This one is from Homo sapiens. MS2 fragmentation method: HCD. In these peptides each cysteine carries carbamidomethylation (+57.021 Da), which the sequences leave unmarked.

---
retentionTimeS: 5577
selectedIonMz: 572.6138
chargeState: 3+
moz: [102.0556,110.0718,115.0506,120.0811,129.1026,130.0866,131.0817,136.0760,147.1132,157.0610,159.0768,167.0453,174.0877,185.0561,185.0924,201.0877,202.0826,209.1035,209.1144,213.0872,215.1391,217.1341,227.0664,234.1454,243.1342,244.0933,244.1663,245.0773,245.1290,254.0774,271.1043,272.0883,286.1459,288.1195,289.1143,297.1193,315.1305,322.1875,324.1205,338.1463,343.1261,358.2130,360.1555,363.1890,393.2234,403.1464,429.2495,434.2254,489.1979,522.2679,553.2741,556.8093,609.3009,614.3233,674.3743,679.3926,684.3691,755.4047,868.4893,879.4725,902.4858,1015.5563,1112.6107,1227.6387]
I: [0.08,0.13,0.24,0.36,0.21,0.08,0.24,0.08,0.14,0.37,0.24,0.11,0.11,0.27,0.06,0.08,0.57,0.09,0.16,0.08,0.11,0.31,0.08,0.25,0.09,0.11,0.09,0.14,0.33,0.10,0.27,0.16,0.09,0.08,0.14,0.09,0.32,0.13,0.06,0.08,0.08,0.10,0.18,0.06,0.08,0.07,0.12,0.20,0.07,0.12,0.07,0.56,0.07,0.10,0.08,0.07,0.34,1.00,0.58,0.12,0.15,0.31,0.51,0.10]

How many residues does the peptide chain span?
A total of 16 residues.

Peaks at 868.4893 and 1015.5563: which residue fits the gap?
They sit 147.0670 apart, and that matches phenylalanine (F) (residue mass 147.0684).

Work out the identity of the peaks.
| m/z | ion |
|---|---|
| 147.11 | y1 |
| 234.15 | y2 |
| 363.19 | y3 |
| 434.23 | y4 |
| 286.15 | y5^2+ |
| 684.37 | y6 |
| 755.40 | y7 |
| 868.49 | y8 |
| 1015.56 | y9 |
| 1112.61 | y10 |
| 556.81 | y10^2+ |
| 1227.64 | y11 |
| 614.32 | y11^2+ |
| 202.08 | b2 |
| 289.11 | b3 |
| 360.16 | b4 |
| 489.20 | b5 |
| 129.10 | y1-H2O |
| 130.09 | y1-NH3 |
| 209.10 | y4-NH3^2+ |
| 553.27 | y5-H2O |
| 185.06 | b2-NH3 |
| 271.10 | b3-H2O |
| 272.09 | b3-NH3 |
| 343.13 | b4-NH3 |
| 174.09 | a2 |
| 131.08 | int(SA-CO) |
| 159.08 | int(SA) |
| 185.09 | int(DP-CO) |
| 201.09 | int(AE) |
| 213.09 | int(DP) |
| 217.13 | int(PF-CO) |
| 227.07 | int(ED-H2O) |
| 245.08 | int(ED) |
| 245.13 | int(PF) |
| 288.12 | int(SAE) |
| 322.19 | int(AIH) |
| 338.15 | int(HAE) |
| 358.21 | int(PFI) |
| 393.22 | int(AIHA) |
| 403.15 | int(SAED) |
| 429.25 | int(PFIA) |
| 679.39 | int(PFIAIH) |
| 102.06 | imm(E) |
| 110.07 | imm(H) |
| 120.08 | imm(F) |

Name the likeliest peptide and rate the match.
{"SNSAEDPFIAIHAESK": "high"}

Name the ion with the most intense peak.
The peak at m/z 755.4047 is assigned to y7, which represents the last 7 residues (AIHAESK), charge 1+.

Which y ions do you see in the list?
y1, y2, y3, y4, y5, y6, y7, y8, y9, y10 and y11.